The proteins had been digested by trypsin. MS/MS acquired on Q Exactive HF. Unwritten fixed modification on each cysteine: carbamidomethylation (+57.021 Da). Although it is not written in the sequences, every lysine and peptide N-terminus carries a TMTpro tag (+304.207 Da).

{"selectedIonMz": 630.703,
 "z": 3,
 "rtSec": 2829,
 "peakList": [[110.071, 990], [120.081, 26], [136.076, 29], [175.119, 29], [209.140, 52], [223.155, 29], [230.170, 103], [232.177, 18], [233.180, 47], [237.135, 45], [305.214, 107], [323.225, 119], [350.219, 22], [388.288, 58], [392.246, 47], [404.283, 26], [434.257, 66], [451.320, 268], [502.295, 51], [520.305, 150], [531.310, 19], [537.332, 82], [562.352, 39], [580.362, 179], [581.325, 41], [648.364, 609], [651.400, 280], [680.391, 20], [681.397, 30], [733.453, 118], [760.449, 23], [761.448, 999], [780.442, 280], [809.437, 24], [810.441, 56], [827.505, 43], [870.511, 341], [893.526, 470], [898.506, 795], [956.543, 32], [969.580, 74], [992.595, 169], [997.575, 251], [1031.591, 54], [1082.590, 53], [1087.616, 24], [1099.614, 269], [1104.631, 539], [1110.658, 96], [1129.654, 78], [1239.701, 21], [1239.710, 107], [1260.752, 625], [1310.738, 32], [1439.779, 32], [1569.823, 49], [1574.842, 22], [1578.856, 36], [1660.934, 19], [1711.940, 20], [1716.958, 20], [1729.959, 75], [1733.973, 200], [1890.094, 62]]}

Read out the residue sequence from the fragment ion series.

The precursor ion (m/z 630.703, charge 3+) has a neutral mass of 1889.087 Da.

Take water plus a proton (19.018) as the start and read the y series from the C-terminus:
y1 451.320: +432.302 = K(+304.21)
y2 580.362: +129.042 = E
y3 651.400: +71.038 = A
y4 780.442: +129.042 = E
y5 893.526: +113.084 = L/I
y6 992.595: +99.069 = V
y7 1129.654: +137.059 = H
From the last y ion up to MH+: 760.44 = an open gap

b ladder as read from the N-terminus, with a proton (1.007) as the base:
b1 392.246: +391.239 = S with the terminal +304.21
b2 520.305: +128.059 = Q
b3 648.364: +128.059 = Q
b4 761.448: +113.084 = L/I
b5 898.506: +137.058 = H
b6 997.575: +99.069 = V
b7 1110.658: +113.083 = L/I
b8 1239.701: +129.043 = E
b9 1310.738: +71.037 = A
b10 1439.779: +129.041 = E
MH+ minus water minus the last b ion: 432.30 = K(+304.21)

Result: SQQLHVLEAEK, 1889.087 Da (calculated). The ladders do not distinguish L from I.

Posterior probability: 99%
Ions assigned:
- 110.071: immonium H
- 209.140: int. HV-CO
- 237.135: int. HV
- 305.214: cleaved tag
- 350.219: int. LHV
- 392.246: b1
- 451.320: y1
- 502.295: b2-H2O
- 520.305: b2
- 562.352: y2-H2O
- 580.362: y2
- 648.364: b3
- 651.400: y3
- 733.453: a4
- 761.448: b4
- 780.442: y4
- 870.511: a5
- 893.526: y5
- 898.506: b5
- 969.580: a6
- 992.595: y6
- 997.575: b6
- 1110.658: b7
- 1129.654: y7
- 1239.701: b8
- 1310.738: b9
- 1439.779: b10
- 1890.094: parent